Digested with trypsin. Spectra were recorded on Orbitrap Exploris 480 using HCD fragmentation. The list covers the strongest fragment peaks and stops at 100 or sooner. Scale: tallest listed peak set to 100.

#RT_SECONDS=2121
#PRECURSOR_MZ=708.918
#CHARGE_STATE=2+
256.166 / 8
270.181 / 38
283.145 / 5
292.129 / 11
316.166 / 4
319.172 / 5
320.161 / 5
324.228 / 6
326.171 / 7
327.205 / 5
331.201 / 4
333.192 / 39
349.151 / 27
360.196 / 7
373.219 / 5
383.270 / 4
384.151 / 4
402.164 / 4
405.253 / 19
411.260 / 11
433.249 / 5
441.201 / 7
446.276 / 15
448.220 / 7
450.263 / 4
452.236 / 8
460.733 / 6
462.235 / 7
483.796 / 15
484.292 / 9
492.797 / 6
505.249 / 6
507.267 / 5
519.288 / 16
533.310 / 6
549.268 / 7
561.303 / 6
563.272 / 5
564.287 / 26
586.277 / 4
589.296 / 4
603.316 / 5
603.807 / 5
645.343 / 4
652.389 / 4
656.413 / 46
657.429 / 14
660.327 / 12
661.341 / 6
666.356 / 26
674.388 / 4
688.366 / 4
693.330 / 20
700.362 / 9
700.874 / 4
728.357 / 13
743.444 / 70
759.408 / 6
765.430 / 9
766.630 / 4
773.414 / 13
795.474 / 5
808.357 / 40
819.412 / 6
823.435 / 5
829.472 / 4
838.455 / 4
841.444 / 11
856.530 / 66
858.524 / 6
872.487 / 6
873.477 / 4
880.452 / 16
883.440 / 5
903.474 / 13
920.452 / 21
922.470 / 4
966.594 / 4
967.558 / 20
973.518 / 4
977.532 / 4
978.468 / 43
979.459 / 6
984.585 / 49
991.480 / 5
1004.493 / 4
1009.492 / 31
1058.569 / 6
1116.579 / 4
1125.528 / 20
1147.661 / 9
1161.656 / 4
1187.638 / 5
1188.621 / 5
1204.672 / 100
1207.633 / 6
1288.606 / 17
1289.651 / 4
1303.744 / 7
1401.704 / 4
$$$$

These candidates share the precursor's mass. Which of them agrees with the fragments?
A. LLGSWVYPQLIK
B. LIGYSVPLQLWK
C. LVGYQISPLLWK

C: LVGYQISPLLWK. Counting the matched b and y ions gives 1 for A, 3 for B and 14 for C.

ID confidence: firm, 99%
Assignments:
* 270.181 = b3
* 292.129 = int. YQ
* 316.166 = y2-NH3
* 320.161 = int. VGY
* 324.228 = int. PLL
* 333.192 = y2
* 349.151 = int. GYQ
* 405.253 = a4
* 411.260 = int. ISPL
* 433.249 = b4
* 446.276 = y3
* 448.220 = int. VGYQ
* 462.235 = int. GYQI
* 483.796 = y8-H2O²⁺
* 492.797 = y8²⁺
* 533.310 = a5
* 561.303 = b5
* 656.413 = y5
* 674.388 = b6
* 743.444 = y6
* 841.444 = b8-NH3
* 856.530 = y7
* 967.558 = y8-NH3
* 984.585 = y8
* 1147.661 = y9
* 1187.638 = y10-NH3
* 1204.672 = y10
* 1303.744 = y11